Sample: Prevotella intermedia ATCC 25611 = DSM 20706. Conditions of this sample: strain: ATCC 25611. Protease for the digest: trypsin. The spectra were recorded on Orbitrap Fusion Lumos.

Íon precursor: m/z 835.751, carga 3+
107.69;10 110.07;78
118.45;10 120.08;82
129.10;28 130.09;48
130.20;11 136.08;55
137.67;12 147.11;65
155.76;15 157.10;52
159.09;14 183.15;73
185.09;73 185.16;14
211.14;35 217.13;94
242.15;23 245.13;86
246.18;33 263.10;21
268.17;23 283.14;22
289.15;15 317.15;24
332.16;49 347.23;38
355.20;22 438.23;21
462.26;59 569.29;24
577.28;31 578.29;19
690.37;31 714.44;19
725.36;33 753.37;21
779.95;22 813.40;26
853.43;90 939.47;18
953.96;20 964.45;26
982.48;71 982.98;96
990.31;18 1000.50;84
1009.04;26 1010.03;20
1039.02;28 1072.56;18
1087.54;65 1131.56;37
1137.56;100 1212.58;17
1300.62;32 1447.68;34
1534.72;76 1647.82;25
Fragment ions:
imm H	110.07
imm F	120.08
y1-H2O	129.10
y1-NH3	130.09
imm Y	136.08
y1	147.11
PS-CO internal	157.10
PI-CO internal	183.15
PS internal	185.09
PI internal	211.14
a2	217.13
b2	245.13
y2	246.18
PIG internal	268.17
GSTA internal	317.15
b3	332.16
y3	347.23
SPIG internal	355.20
y4	462.26
y9(2+)	569.29
y5	577.28
y6	690.37
y19(3+)	725.36
b14(2+)	753.37
y7	853.43
y16(2+)	953.96
y17(2+)	982.48
y17(2+)+i	982.98
y8	1000.50
y18(2+)	1039.02
y19(2+)	1087.54
y9	1137.56
y10	1300.62
y11	1447.68
y12	1534.72
y13	1647.82
ID: FPSPIGSTAISFYHFYIDDTVK
Estimated confidence: 99%
Modifications: none
Chemical formula: C120H169N25O34
Explained intensity: 81%
Cleavages seen: 18 of 21
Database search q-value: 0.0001
Observed mass: 2504.231 Da
Stretches of unproven order: F1-P2, S7-A9